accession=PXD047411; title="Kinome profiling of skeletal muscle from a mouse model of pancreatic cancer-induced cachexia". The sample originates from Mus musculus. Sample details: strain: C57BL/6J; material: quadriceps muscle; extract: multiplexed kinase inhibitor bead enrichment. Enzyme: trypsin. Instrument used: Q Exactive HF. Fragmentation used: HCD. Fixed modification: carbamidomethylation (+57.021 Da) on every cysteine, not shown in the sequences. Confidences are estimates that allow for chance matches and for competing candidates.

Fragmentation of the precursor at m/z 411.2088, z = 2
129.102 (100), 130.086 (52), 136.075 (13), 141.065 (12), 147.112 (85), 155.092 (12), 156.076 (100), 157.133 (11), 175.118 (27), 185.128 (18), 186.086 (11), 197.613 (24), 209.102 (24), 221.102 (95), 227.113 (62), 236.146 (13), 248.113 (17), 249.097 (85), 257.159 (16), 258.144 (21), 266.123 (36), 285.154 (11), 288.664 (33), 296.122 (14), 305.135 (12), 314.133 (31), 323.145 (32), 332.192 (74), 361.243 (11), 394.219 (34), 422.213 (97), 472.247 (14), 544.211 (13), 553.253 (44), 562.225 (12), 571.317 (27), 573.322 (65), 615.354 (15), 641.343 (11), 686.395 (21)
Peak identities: 147.112 -> y1 +K, 361.243 -> y3 +TL, 573.322 -> y5 +PD, 249.097 -> b2 +[Gln->pyro-Glu]-QH, 562.225 -> b5 +PDT, 129.102 -> y1-H2O, 130.086 -> y1-NH3, 544.211 -> b5-H2O, 221.102 -> a2, 296.122 -> internal PDT-H2O, 314.133 -> internal PDT
Possible sequences:
1) [Gln->pyro-Glu]-QHPDTLK (about even)
2) [Gln->pyro-Glu]-QHPDTIK (about even)